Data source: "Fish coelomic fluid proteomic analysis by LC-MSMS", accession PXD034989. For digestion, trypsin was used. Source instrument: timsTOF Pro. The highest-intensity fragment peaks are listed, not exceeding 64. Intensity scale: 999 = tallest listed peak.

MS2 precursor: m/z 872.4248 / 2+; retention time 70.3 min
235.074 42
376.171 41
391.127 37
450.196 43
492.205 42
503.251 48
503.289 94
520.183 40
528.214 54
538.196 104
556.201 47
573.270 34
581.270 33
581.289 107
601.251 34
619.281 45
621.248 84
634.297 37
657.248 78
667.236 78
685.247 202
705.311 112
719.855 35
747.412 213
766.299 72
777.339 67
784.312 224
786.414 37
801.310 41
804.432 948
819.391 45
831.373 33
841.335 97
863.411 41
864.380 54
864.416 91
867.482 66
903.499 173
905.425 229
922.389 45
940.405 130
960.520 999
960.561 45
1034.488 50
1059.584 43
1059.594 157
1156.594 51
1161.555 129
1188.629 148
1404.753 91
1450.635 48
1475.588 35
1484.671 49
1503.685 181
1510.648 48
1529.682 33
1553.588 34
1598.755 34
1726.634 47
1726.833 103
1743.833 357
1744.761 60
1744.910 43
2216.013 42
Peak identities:
503.289  y5
747.412  y7 +PF
804.432  y8 +G
903.499  y9 +V
960.520  y10 +G
1059.594  y11 +V
1188.629  y12 +E
235.074  b2 +M(+15.99)S
556.201  b5 +SSF
685.247  b6 +E
784.312  b7 +V
841.335  b8 +G
940.405  b9 +V
786.414  y8-H2O
391.127  b4-H2O
492.205  b5-CH4SO
538.196  b5-H2O
621.248  b6-CH4SO
667.236  b6-H2O
766.299  b7-H2O
777.339  b8-CH4SO
922.389  b9-H2O
657.248  a6
863.411  precursor-H2O++
1743.833  precursor
Peptide call: M(+15.99)SSSFEVGVGPFGAVTR
Match probability: 99%
Monoisotopic mass: 1742.8298 Da
Precursor error: +3.0 ppm
Intensity explained: 65%
Bonds covered: 8 of 16
From protein: Zona pellucida sperm-binding protein 4 (LOC116062580, A0A8D0AUX1)
Location: 244-260
Precursor neutral mass: 1742.835 Da